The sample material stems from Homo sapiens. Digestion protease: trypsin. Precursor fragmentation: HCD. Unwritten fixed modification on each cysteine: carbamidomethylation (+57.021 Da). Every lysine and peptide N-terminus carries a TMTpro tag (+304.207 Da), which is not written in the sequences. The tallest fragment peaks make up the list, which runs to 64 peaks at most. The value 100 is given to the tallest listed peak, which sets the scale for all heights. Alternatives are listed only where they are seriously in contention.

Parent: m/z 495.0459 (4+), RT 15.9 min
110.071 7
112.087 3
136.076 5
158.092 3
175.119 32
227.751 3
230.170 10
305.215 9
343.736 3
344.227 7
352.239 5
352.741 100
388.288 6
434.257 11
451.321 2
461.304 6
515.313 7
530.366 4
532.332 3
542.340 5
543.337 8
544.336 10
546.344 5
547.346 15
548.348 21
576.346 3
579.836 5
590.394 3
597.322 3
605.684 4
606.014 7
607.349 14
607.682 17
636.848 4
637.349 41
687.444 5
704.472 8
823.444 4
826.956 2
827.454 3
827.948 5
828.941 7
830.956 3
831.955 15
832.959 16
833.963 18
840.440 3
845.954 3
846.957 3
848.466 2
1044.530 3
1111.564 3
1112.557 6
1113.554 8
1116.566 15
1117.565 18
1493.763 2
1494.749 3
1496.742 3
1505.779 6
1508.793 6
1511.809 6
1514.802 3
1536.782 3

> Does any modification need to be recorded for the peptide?
No modification to report.

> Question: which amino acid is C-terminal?
That is arginine (R).

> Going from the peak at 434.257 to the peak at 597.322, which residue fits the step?
The gap equals 163.065 and corresponds to tyrosine (Y), which has a residue mass of 163.063.

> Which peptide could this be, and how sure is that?
EYKEDPKR
ID confidence: secure
Could also be: -

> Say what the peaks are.
y1 175.119 | y3 704.472 | y3++ 352.741 | b1 434.257 | b2 597.322 | b3++ 515.313 | b4++ 579.836 | b5++ 637.349 | y1-NH3 158.092 | y2-NH3 590.394 | y3-NH3 687.444 | y3-NH3++ 344.227 | YKED internal 840.440 | Imm-R-NH3 112.087 | Imm-Y 136.076 | intact tag 305.215

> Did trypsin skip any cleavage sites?
The number of missed sites is 2: after K3 and K7.

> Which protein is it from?
Serine/threonine-protein kinase VRK1 (VRK1, Q99986), residues 212 to 219.

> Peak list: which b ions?
b1, b2, b3, b4 and b5.